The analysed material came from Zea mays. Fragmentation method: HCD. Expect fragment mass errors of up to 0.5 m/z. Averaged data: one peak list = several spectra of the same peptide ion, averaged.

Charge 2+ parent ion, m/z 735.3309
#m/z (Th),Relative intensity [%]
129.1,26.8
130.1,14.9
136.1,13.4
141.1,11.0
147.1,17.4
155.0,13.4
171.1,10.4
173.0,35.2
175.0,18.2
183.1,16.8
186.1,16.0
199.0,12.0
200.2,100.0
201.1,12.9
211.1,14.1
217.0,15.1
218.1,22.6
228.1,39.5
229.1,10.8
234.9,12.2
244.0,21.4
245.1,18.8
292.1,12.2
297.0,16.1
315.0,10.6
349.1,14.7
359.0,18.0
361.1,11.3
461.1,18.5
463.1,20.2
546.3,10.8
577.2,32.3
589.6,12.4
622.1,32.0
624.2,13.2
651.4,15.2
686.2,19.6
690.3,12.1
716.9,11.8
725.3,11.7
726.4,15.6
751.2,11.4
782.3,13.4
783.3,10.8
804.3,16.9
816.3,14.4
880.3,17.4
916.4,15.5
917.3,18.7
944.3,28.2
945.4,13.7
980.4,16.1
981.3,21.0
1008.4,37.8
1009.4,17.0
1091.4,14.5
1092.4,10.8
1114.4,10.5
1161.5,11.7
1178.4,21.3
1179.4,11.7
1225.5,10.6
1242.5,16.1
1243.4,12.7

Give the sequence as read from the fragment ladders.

The uncharged mass of the precursor at m/z 735.3309 (2+) is 1468.647 Da.

y-ion ladder, read starting at the C-terminus, from H2O plus a proton (19.018):
y1 147.1: +128.1 = K/Q
y2 218.1: +71.0 = A
y3 349.1: +131.0 = M
y4 463.1: +114.0 = N
y5 577.2: +114.1 = N
y6 690.3: +113.1 = L/I
y7 804.3: +114.0 = N
y9 1008.4: +204.1 = perhaps C + T, or F + G, or G + M(+15.99) (order unknown)
y 1242.5: +234.1 = an open gap
From the final y ion to the full peptide (MH+): 227.2 = perhaps A + R, or K/Q + V, or L/I + N (order unknown)

Stepping through the b ions from the N-terminus, beginning from a proton (1.007):
b2 228.1: +227.1 = perhaps A + R, or K/Q + V, or L/I + N (order unknown)
b3 315.0: +86.9 = S

Given the precursor mass, the b ion at 315.0 and the y ion at 1008.4 break bonds that are 147.3 apart: maybe F, or M(+15.99)

Reading, N- to C-terminus: [gap 227.1]S[gap 147.3][gap 204.1]NLNNMA(K/Q) (unresolved stretches are given as masses). I and L are not distinguished.

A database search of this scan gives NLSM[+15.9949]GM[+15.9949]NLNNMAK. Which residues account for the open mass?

227.1 = NL (calculated 227.127)
147.3 = M[+15.9949] (calculated 147.035)
204.1 = GM[+15.9949] (calculated 204.057)
Peptide mass: 1468.647 Da (calculated).

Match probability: 0.99
Annotation: 129.1 is y1-H2O; 147.1 is y1; 200.2 is a2; 211.1 is b2-NH3; 218.1 is y2; 228.1 is b2; 297.0 is b3-H2O; 315.0 is b3; 349.1 is y3; 463.1 is y4; 577.2 is y5; 622.1 is y11++; 690.3 is y6; 726.4 is prec-H2O++; 804.3 is y7; 1008.4 is y9; 1009.4 is y9 isotope; 1242.5 is y11; 1243.4 is y11 isotope